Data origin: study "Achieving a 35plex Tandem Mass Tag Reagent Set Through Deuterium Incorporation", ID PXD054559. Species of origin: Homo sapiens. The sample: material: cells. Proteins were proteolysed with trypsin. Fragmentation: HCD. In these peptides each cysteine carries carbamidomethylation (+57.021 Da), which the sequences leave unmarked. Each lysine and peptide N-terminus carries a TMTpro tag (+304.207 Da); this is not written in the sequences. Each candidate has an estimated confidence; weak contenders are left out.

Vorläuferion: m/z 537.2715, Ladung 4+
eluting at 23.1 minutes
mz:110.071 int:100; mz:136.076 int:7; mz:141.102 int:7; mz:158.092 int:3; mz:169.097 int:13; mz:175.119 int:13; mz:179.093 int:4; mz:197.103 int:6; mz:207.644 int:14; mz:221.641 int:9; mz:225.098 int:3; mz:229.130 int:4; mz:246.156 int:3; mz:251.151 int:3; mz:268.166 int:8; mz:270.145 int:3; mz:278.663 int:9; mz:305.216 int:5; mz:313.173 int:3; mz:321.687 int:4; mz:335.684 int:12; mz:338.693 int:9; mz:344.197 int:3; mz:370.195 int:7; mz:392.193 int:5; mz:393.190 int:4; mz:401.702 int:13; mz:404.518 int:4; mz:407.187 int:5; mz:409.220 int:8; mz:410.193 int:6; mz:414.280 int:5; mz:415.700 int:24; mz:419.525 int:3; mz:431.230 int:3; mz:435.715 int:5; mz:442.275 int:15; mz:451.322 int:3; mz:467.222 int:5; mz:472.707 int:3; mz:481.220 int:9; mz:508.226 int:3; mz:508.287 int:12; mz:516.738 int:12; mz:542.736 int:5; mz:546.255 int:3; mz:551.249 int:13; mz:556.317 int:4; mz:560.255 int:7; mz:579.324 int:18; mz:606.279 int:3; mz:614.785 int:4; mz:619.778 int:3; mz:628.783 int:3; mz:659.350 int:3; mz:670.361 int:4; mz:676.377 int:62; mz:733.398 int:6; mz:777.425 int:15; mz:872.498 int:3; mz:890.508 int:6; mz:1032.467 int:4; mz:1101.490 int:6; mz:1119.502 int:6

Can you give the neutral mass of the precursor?
2145.057 Da, the result of (m/z minus 1.00728) times 4.

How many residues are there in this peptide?
The peptide has 16 residues.

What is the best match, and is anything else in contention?
1. HNNCMASHLTPAVYAR: 0.99

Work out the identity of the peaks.
110.07 [imm H], 136.08 [imm Y], 141.10 [int PA-CO], 158.09 [y1-NH3+], 169.10 [int PA], 175.12 [y1+], 197.10 [int SH-CO], 221.64 [b1++], 225.10 [int SH], 229.13 [y2-NH3+], 246.16 [y2+], 251.15 [int HL], 268.17 [int PAV], 270.15 [b2-NH3++], 278.66 [b2++], 305.22 [cleaved tag], 335.68 [b3++], 338.69 [y6++], 392.19 [y3-NH3+], 407.19 [b4-NH3++], 409.22 [y3+], 414.28 [a1+], 415.70 [b4++], 419.53 [b8+++], 431.23 [int PAVY], 442.28 [b1+], 472.71 [b5-NH3++], 481.22 [b5++], 508.23 [b6-NH3++], 508.29 [y4+], 516.74 [b6++], 551.25 [b7-H2O++], 556.32 [b2+], 560.26 [b7++], 579.32 [y5+], 619.78 [b8-H2O++], 628.78 [b8++], 659.35 [y6-NH3+], 670.36 [b3+], 676.38 [y6+], 777.43 [y7+], 872.50 [y8-H2O+], 890.51 [y8+], 1032.47 [b6+], 1101.49 [b7-H2O+], 1119.50 [b7+]

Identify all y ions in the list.
y1, y2, y3, y4, y5, y6, y7 and y8.

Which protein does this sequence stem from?
Creatine kinase U-type, mitochondrial (CKMT1A, P12532), residues 59 to 74.

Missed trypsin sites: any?
Missed sites: 0.